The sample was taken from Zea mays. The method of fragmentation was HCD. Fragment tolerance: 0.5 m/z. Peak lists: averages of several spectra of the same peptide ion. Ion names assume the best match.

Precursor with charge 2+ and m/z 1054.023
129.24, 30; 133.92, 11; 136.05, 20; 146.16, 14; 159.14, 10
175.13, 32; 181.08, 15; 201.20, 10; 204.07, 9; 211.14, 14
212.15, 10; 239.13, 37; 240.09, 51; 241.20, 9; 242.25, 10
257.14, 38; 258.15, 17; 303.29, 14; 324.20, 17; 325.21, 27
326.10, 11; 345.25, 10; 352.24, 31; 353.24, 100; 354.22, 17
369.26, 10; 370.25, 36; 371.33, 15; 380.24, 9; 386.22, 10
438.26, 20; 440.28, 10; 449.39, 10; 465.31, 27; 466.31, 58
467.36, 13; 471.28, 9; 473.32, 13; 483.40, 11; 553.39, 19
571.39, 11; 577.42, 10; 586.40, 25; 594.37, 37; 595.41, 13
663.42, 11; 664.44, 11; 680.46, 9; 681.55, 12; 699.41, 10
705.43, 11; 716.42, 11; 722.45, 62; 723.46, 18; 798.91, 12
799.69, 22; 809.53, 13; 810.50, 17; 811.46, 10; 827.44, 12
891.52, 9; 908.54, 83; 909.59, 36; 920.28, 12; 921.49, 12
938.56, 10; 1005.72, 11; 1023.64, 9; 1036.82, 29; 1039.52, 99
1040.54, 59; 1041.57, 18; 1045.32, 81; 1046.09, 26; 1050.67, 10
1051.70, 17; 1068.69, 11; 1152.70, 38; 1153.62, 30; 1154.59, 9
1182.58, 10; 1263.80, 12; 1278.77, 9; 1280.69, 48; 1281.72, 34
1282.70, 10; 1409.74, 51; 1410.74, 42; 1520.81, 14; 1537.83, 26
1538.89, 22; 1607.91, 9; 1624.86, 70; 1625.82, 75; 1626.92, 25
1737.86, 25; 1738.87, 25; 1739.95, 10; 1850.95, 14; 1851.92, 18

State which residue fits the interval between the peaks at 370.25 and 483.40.
For a gap of 113.15, the match is leucine or isoleucine (L/I), with residue mass 113.08.

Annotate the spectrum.
mz,ion
175.13,y1
303.29,y2
466.31,y3
594.37,y4
722.45,y5
908.54,y6
1039.52,y7
1152.70,y8
1280.69,y9
1409.74,y10
1537.83,y11
1624.86,y12
1737.86,y13
1850.95,y14
257.14,b2
370.25,b3
483.40,b4
827.44,b7
1068.69,b9
891.52,y6-NH3
239.13,b2-H2O
240.09,b2-NH3
352.24,b3-H2O
353.24,b3-NH3
465.31,b4-H2O
553.39,b5-NH3
680.46,b6-H2O
809.53,b7-H2O
810.50,b7-NH3
938.56,b8-NH3
1050.67,b9-H2O
1051.70,b9-NH3
1182.58,b10-NH3
705.43,y5-NH3 or y10(2+)
1045.32,parent-H2O(2+)
136.05,Y immonium
159.14,W immonium
354.22,b3-NH3 M+1
467.36,y3 M+1
595.41,y4 M+1
723.46,y5 M+1
811.46,b7-NH3 M+1
909.59,y6 M+1
1040.54,y7 M+1
1153.62,y8 M+1
1281.72,y9 M+1
1410.74,y10 M+1
1538.89,y11 M+1
1625.82,y12 M+1
1738.87,y13 M+1
1851.92,y14 M+1

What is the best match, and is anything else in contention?
QQLLSQEQIMWQQYQR (99%)

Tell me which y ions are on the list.
y1, y2, y3, y4, y5, y6, y7, y8, y9, y10, y11, y12, y13 and y14.

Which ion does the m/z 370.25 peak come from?
That's b3 at m/z 370.25, in other words the first 3 residues (QQL), charge 1+.